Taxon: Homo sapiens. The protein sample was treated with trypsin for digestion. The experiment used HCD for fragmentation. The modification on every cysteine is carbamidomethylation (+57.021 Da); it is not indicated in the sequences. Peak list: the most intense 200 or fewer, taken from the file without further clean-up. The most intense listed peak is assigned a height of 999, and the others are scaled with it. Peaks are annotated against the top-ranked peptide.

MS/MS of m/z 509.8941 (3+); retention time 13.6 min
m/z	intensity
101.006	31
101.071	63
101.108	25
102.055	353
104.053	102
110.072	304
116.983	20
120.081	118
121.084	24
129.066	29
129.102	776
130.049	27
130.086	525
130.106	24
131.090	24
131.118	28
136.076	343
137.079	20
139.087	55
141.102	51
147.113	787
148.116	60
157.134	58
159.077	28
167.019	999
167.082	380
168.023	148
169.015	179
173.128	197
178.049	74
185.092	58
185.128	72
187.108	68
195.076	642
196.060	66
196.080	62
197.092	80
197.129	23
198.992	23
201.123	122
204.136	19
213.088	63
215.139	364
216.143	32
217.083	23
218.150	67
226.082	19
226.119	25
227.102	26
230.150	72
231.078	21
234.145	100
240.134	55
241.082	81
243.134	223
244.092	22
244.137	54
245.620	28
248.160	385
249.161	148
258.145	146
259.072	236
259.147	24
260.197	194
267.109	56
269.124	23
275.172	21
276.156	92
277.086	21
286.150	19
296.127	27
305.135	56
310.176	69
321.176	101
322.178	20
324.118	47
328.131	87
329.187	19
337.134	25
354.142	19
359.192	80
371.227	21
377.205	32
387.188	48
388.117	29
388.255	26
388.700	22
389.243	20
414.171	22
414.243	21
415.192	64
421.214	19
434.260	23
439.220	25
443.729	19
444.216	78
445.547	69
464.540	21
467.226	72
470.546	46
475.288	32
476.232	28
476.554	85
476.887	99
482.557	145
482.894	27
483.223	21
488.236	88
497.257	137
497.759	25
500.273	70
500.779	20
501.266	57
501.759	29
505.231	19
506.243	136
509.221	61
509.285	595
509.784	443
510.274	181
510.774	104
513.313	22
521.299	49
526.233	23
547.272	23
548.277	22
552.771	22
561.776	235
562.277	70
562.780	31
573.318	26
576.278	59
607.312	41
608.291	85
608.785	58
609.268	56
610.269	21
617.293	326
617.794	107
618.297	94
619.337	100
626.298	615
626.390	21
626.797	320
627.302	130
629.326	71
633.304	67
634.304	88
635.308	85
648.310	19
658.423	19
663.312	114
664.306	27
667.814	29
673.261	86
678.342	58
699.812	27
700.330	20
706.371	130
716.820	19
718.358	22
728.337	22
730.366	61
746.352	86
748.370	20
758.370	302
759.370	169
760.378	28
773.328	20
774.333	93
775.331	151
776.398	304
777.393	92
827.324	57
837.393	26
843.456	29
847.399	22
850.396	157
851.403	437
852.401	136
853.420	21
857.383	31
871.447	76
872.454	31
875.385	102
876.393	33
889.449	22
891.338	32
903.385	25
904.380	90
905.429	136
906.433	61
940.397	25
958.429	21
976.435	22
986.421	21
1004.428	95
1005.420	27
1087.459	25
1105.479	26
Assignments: 101.108 = immonium K, 102.055 = a1, 104.053 = immonium M, 129.102 = y1-H2O, 130.086 = y1-NH3, 130.106 = y1-H2O isotope, 131.090 = y1-NH3 isotope, 147.113 = y1, 148.116 = y1 isotope, 213.088 = b2-CH4SO, 230.150 = y2-H2O, 248.160 = y2, 249.161 = y2 isotope, 259.072 = b2-H2O, 277.086 = b2, 337.134 = b5-H2O²⁺, 359.192 = y3-H2O, 377.205 = y3, 388.117 = b3-H2O, 415.192 = internal EER, 488.236 = y4-H2O, 497.257 = y8²⁺, 497.759 = y8²⁺ isotope, 506.243 = y4, 552.771 = y9-H2O²⁺, 561.776 = y9²⁺, 562.277 = y9²⁺ isotope, 562.780 = y9²⁺ 2nd isotope, 617.293 = y10-H2O²⁺, 617.794 = y10-H2O²⁺ isotope, 618.297 = y10-H2O²⁺ 2nd isotope, 619.337 = y5, 626.298 = y10²⁺, 626.797 = y10²⁺ isotope, 627.302 = y10²⁺ 2nd isotope, 667.814 = y11-CH4SO²⁺, 673.261 = b5-H2O, 699.812 = y11²⁺, 706.371 = y6, 837.393 = y7, 891.338 = b7-H2O, 958.429 = b8-CH4SO, 1004.428 = b8-H2O
Peptide candidates:
1. EM(ox)EERMSLEETK, probability 0.99
Calculated mass: 1526.6593 Da
Mass error: +0.8 ppm
Explained intensity: 34%
Backbone bonds with an ion: 11 of 11
Source protein: G protein pathway suppressor 2 (GPS2, Q13227)
Residues: 55-66
Precursor neutral mass: 1526.660 Da
Residues the ladder does not order: none